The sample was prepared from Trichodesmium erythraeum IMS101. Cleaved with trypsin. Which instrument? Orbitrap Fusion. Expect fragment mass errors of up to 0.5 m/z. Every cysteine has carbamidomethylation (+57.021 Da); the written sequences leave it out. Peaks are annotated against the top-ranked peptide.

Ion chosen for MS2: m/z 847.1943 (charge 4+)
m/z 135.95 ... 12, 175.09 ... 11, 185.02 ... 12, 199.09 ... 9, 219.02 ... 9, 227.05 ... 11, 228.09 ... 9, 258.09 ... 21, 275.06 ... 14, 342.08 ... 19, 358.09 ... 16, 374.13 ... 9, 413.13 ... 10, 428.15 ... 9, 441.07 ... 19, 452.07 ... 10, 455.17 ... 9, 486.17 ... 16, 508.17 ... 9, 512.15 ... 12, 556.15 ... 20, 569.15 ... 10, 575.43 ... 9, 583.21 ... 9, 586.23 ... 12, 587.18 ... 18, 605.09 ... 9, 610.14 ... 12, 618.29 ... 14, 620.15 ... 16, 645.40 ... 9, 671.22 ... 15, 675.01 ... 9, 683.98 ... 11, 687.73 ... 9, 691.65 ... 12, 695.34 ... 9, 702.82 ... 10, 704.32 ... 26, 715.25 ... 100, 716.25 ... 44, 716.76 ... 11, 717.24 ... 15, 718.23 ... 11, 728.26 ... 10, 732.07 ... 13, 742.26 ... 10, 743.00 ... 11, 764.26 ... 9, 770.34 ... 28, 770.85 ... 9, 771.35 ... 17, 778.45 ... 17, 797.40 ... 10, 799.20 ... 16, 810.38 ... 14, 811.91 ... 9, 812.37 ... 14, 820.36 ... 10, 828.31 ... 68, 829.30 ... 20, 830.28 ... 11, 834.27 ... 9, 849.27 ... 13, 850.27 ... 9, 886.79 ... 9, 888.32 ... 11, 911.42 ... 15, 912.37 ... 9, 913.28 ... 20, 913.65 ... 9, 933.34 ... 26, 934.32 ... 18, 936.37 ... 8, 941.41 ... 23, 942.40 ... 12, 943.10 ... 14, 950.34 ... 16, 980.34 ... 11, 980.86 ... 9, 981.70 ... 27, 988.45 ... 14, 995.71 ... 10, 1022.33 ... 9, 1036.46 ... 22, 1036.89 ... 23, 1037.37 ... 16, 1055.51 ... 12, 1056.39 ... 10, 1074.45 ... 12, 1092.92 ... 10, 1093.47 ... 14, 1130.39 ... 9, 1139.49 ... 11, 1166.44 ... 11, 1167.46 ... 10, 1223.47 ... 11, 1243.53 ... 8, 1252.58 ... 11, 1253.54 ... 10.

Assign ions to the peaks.
* 275.06 = y2+ +QK
* 374.13 = y3+ +V
* 618.29 = y5+ +DE
* 715.25 = y6+ +P
* 828.31 = y7+ +L
* 941.41 = y8+ +L
* 556.15 = b6+
* 671.22 = b7+ +D
* 770.34 = b8+ +V
* 933.34 = b9+ +Y
* 886.79 = b17++
* 1092.92 = b21++
* 1166.44 = b22++ +M[Oxidation]
* 486.17 = y4-NH3+
* 810.38 = y7-H2O+
* 358.09 = a4+ or y6++
* 1036.46 = b20++ or y9-H2O+
* 135.95 = immonium Y
* 716.25 = y6+ M+1
* 829.30 = y7+ M+1
* 934.32 = b9+ M+1
* 942.40 = y8+ M+1

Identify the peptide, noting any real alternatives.
1) AKDAGLDVYPVDEAAEKADLIM[Oxidation]ILLPDEVQK (confidence 99%)